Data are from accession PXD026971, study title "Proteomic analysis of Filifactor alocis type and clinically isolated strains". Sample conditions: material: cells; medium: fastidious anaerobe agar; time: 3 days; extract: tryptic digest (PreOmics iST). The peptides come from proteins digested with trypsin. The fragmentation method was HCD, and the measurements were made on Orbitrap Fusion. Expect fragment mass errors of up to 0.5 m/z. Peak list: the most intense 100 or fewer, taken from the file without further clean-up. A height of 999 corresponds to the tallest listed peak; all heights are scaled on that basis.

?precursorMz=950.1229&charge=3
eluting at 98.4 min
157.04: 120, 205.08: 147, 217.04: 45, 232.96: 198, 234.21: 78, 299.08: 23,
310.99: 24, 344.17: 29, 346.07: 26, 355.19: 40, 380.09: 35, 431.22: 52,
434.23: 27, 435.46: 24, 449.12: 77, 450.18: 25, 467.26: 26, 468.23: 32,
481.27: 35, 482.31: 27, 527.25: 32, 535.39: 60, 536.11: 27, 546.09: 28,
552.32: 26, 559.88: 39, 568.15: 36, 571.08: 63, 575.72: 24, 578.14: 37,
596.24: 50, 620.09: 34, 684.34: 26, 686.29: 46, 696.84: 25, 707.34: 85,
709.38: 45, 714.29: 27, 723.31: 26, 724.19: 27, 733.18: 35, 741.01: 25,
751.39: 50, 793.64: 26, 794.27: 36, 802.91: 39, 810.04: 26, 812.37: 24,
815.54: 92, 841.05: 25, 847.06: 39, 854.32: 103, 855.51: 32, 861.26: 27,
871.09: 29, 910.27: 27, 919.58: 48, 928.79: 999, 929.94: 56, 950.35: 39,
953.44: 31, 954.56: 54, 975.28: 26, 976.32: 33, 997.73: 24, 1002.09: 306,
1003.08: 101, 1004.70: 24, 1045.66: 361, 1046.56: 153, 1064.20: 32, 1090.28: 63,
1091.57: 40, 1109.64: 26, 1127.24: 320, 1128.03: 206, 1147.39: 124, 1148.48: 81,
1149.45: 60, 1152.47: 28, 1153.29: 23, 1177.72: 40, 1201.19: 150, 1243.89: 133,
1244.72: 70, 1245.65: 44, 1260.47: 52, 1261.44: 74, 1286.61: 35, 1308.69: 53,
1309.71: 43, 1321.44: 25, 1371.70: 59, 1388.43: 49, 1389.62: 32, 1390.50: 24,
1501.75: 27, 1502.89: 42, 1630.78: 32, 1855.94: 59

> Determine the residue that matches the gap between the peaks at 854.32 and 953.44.
The separation is 99.12, consistent with valine (V) at residue mass 99.07.

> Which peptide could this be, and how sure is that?
* TMESFYSFPEGAIQLGHVFGDTSLSK, firm, 99%

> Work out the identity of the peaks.
434.23 is y4 | 535.39 is y5 +T | 707.34 is y7 +GD | 854.32 is y8 +F | 953.44 is y9 +V | 1147.39 is y11 +GH | 1260.47 is y12 +L | 1501.75 is y14 +IQ | 751.39 is y14(2+) | 815.54 is y16(2+) +GA | 1855.94 is y18 +PE | 928.79 is y18(2+) | 1002.09 is y19(2+) +F | 1045.66 is y20(2+) +S | 1127.24 is y21(2+) +Y | 1243.89 is y23(2+) +SF | 232.96 is b2 +TM | 449.12 is b4 +ES | 596.24 is b5 +F | 217.04 is y2-NH3 | 578.14 is b5-H2O | 975.28 is b8-H2O | 205.08 is a2 | 450.18 is b4+i | 855.51 is y8+i | 1148.48 is y11+i